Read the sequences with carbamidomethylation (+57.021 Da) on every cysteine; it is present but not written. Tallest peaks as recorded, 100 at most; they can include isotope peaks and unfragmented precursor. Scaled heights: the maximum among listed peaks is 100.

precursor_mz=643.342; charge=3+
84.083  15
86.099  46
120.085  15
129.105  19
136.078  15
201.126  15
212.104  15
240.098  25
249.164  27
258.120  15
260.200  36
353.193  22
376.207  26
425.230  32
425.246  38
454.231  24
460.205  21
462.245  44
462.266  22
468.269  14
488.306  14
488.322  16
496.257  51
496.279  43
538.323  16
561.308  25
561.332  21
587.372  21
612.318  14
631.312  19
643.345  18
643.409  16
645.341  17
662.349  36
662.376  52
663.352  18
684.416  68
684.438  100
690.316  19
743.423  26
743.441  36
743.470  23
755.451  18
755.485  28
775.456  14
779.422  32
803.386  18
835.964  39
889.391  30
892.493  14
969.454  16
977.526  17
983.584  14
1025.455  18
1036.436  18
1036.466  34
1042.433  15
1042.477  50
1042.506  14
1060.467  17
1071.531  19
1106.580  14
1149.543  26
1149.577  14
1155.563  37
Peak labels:
y2: 260.200
y4: 488.306
y5: 587.372
y6: 684.438
y9: 983.584
y14²⁺: 779.422
y15²⁺: 835.964
b9: 1060.467
b2-H2O: 240.098
b4-H2O: 454.231
b9-H2O: 1042.477
b10-H2O: 1155.563
p³⁺: 643.345
internal TDKD: 460.205
internal PVLDL: 538.323
immonium L/I: 86.099
Candidate: EQLTETDKDIAPVLDLK (90%)
Modifications: none
Formula: C84H142N20O31
Monoisotopic mass: 1927.0150 Da
Bond coverage: 8 of 16
Source protein: LINE-1 type transposase domain-containing protein 1 (L1TD1, Q5T7N2)

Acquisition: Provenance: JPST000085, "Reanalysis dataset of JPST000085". The sample analysed here came from Homo sapiens. Deep single-shot proteome profiling of a human induced pluripotent stem cell line using a two-meter monolithic silica C18 capillary column without prefractionation. There are no experimental groups; runs appear to be repeated analyses of three samples. Experimental condition: strain: 585A1 induced pluripotent stem cell line; material: cells. The sample was digested using trypsin. Spectra from TripleTOF 5600.